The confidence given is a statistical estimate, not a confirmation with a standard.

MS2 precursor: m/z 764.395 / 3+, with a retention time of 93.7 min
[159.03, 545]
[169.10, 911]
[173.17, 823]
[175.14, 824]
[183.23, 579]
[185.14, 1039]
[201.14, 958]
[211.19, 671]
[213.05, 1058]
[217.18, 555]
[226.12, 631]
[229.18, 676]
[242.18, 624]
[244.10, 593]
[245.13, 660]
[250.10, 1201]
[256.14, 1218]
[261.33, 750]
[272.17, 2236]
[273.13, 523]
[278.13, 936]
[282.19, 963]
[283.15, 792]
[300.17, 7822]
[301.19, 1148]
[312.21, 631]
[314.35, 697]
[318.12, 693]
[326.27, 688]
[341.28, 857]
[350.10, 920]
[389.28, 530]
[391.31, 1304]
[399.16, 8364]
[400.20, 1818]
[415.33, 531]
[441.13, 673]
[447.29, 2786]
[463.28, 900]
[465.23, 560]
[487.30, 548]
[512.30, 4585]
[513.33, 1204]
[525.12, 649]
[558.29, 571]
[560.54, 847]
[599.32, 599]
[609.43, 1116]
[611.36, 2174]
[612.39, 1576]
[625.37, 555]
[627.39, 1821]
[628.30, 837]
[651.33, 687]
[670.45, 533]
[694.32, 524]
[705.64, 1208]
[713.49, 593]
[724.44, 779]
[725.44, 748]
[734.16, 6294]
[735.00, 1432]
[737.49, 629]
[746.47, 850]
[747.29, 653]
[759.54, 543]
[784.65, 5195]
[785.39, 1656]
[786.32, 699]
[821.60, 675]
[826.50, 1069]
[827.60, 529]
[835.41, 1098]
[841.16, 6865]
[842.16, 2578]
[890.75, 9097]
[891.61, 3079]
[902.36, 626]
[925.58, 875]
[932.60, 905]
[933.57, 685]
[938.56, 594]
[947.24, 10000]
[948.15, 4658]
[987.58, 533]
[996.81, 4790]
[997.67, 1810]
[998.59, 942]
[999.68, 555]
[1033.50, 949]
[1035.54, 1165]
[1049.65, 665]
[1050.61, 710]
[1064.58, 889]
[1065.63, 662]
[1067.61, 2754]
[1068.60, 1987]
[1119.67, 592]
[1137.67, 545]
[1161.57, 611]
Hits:
1. [+27.9949]-GDVVIVLTGWRPGSGFTNTMR (confidence 0.90)
Modifications: formylation on the N-terminus; Molecular formula: C101H159N29O30S; Calculated mass: 2290.1528 Da; Explained intensity: 53%; Bond coverage: 12 of 20; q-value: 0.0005; Protein: Pyruvate kinase PKM (PKM, P14618); Protein's organism: Homo sapiens; Observed mass: 2290.163 Da
Assigned peaks:
mz,ion
159.03,imm. W
173.17,a2
175.14,y1
201.14,b2
272.17,a3
282.19,b3-H2O
300.17,b3
389.28,y3-H2O
399.16,b4
400.20,b4 13C
512.30,b5
513.33,b5 13C
611.36,b6
705.64,y12²⁺
724.44,b7
734.16,y13²⁺
784.65,y14²⁺
826.50,y7
827.60,y7 13C
835.41,b16²⁺
841.16,y15²⁺
890.75,y16²⁺
947.24,y17²⁺
996.81,y18²⁺
1067.61,y10

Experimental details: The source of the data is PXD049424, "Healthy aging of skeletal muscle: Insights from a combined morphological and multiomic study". Derived from Homo sapiens. The proteins underwent trypsin digestion. Setup: Orbitrap Fusion Lumos, HCD. Expect fragment mass errors of up to 0.5 m/z.